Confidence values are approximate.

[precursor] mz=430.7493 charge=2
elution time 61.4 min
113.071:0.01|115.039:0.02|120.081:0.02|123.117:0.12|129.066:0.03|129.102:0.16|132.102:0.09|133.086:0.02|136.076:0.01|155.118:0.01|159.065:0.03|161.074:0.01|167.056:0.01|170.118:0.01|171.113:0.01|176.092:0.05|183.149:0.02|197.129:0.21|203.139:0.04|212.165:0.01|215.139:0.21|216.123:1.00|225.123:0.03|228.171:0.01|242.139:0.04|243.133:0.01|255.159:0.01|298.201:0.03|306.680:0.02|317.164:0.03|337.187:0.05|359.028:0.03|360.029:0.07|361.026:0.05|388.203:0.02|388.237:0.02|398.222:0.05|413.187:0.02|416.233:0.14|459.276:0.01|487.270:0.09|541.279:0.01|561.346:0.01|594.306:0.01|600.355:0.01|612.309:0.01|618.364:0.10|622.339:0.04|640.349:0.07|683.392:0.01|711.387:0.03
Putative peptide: EIGMKVAL, almost certain, 99%
PTMs: none | Formula: C38H69N9O11S | Precursor mass error: +0.4 ppm | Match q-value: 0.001 | Taxon: Homo sapiens
Peaks accounted for:
215.14: a2
618.36: y6
132.10: y1
640.35: b6-H2O
203.14: y2
225.12: b2-H2O
711.39: b7-H2O
413.19: b4-H2O
541.28: b5-H2O
243.13: b2
561.35: y5

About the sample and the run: Material from Homo sapiens was analysed. Sample details: extract: HLA-I bound peptides (immunoprecipitation). Which protease was used? None; the peptides were measured undigested. Instrument and fragmentation method: Orbitrap Fusion Lumos, HCD.